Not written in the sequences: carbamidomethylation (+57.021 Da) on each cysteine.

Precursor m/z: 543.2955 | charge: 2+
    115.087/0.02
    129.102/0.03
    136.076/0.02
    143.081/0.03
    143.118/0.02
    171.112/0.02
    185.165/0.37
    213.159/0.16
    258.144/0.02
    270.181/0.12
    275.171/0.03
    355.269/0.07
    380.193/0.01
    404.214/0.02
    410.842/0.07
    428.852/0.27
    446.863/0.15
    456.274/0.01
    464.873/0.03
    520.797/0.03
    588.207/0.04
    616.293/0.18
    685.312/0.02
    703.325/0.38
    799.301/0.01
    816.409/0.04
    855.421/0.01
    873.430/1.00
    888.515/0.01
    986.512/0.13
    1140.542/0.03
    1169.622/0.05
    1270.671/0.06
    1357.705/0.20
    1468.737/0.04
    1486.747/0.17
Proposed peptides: {"VLGISPDEQK": "99%"}
Modified residues: none
Mass error: +0.0 ppm
Source protein: Unconventional myosin-XVIIIa (MYO18A, Q92614)
Residues: 651-660
Taxon: Homo sapiens
Measured neutral mass: 1084.576 Da
Residues the ladder does not order: P6-D7, Q9-K10
Fragment annotation: 129.102 [y1-H2O+]; 143.118 [internal-LG-CO]; 171.112 [internal-LG]; 185.165 [a2+]; 213.159 [b2+]; 258.144 [y2-NH3+]; 270.181 [b3+]; 275.171 [y2+]; 404.214 [y3+]; 616.293 [y5+]; 685.312 [y6-H2O+]; 703.325 [y6+]; 816.409 [y7+]; 855.421 [y8-H2O+]; 873.430 [y8+]; 986.512 [y9+]

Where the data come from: The origin of the sample is Homo sapiens. Conditions of this sample: strain: Jurkat T cells with Raji B cells; material: cell lysate; extract: Strep-Tactin affinity purification of PD-1 complexes. Enzyme used for proteolysis: trypsin. These spectra were measured on Orbitrap Fusion Lumos. Multiply charged fragments may be listed at their singly charged m/z, since the data were charge-deconvoluted.